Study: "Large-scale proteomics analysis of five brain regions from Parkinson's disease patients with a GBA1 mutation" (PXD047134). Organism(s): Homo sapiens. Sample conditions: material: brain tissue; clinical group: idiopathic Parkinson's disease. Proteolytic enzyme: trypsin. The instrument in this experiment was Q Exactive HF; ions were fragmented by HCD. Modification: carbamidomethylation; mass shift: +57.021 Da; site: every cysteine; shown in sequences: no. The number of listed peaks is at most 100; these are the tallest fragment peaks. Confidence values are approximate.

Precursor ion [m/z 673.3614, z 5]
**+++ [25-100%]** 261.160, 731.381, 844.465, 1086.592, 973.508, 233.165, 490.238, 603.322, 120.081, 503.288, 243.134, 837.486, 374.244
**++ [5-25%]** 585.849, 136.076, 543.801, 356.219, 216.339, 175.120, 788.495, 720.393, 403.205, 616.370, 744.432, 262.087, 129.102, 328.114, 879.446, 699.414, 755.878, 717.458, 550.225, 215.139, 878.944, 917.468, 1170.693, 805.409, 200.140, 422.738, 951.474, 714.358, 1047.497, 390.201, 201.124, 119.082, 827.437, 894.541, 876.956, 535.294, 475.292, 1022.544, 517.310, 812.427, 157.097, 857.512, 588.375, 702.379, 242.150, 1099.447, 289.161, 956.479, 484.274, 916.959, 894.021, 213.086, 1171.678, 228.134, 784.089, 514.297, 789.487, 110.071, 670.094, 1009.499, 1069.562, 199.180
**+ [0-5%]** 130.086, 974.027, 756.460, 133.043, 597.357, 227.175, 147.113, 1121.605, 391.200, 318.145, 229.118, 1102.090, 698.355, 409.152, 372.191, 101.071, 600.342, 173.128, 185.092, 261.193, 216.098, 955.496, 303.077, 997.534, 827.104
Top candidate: YDKLTVPDDIAANCIYLNIPNKGHVLLHR
Conf.: 90%
Monoisotopic mass: 3361.7605 Da
Intensity explained: 23%
Backbone bonds with an ion: 9 of 28
From protein: N(G),N(G)-dimethylarginine dimethylaminohydrolase 1 (DDAH1, O94760)
Residues: 209-237
Protein's organism: Homo sapiens
Neutral mass: 3361.771 Da
Identified fragments: immonium H at 110.07, immonium C(cam) at 133.04, immonium Y at 136.08, y1 at 175.12, y4-NH3^2 at 261.16, int(PDD) at 328.11, int(YLN) at 391.20, y10^2 at 585.85, b5-H2O at 603.32, y12^2 at 699.41, b6-H2O at 702.38, b6 at 720.39, y14^2 at 837.49, y15^2 at 894.02, y16^2 at 974.03, y17-NH3^2 at 1022.54, b9 at 1047.50, y19^2 at 1102.09, y10 at 1170.69
Probable co-eluting peptide: FLLELQISNNR, 2+, precursor 673.88. Ions: y2 at 289.16, b3 at 374.24, y3 at 403.21, y4 at 490.24, b4 at 503.29, b5 at 616.37, y6 at 731.38, b6 at 744.43, y7 at 844.47, b7 at 857.51, y8 at 973.51, y9 at 1086.59